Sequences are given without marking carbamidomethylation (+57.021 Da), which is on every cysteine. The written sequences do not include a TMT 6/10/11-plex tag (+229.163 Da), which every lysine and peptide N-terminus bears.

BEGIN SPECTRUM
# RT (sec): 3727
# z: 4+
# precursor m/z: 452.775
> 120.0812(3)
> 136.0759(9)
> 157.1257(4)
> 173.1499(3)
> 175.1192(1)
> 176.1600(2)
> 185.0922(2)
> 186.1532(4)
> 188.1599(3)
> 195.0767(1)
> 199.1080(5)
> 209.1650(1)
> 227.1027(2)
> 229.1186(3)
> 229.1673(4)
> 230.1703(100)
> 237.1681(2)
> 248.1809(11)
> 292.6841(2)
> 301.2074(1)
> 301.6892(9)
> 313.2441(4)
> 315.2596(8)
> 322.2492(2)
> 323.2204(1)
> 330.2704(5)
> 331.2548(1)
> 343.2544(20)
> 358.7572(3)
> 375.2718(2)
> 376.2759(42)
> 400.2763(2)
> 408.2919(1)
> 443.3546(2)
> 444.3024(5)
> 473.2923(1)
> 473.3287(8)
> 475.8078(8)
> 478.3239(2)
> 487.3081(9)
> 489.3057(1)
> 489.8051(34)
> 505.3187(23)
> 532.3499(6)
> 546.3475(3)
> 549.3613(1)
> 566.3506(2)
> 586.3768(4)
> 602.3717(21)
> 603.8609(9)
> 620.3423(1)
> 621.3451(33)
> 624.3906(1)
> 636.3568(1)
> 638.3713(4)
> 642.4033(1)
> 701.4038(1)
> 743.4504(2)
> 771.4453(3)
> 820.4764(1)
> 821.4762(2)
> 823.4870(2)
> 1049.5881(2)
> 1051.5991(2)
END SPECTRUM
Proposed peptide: LYDKIDPEK
Estimated probability: 99%
Chemical formula: C75[13C]12H141N14[15N]3O23
Protein match: Acyl carrier protein, mitochondrial (Ndufab1, Q9CR21)
Order not fixed by the main ion series: Y2-D3
Assignments: 376.2759: y1, 505.3187: y2, 602.3717: y3, 301.6892: y3^2, 343.2544: b1, 621.3451: b3, 489.8051: b4^2, 546.3475: b5^2, 603.8609: b6^2, 487.3081: y2-H2O, 292.6841: y3-H2O^2, 315.2596: a1, 478.3239: a2, 199.1080: int PE-CO, 227.1027: int PE, 229.1186: int ID, 473.2923: int DK, 586.3768: int DKI, 636.3568: int YDK, 701.4038: int DKID, 136.0759: Y immonium, 230.1703: intact tag

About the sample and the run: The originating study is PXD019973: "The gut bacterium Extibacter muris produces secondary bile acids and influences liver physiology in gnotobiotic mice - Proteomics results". The material is from Mus musculus. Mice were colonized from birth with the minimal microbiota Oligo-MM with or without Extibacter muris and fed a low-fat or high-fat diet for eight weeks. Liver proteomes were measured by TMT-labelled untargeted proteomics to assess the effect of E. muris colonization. The protease used was trypsin. The mass spectrometer used for acquisition was Q Exactive HF.